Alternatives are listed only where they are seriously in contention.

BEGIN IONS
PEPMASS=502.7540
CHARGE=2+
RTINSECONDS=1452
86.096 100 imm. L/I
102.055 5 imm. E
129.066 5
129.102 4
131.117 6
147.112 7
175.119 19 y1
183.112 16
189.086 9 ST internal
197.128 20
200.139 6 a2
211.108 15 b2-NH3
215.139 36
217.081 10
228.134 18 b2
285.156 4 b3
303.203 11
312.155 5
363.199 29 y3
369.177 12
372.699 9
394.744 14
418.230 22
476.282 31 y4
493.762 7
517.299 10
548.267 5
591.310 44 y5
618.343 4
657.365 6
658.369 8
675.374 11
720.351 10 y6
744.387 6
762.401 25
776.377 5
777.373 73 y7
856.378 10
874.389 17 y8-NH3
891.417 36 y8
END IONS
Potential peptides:
  LNGEDISTR, probability 99%
PTMs: none; Theoretical neutral mass: 1003.4934 Da; Mass error: +0.0 ppm; Bond coverage: 7 of 8; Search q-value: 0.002; Order not shown by the fragments: S7-T8

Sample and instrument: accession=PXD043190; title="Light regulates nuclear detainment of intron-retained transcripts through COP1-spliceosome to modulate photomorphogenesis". Sample: Arabidopsis thaliana. The sample: genotype: DCS1 overexpression (YFP tag); treatment: immunoprecipitation bait DCS1 (YFP tag). Proteins were proteolysed with trypsin. MS instrument: Orbitrap Fusion | fragmentation: HCD.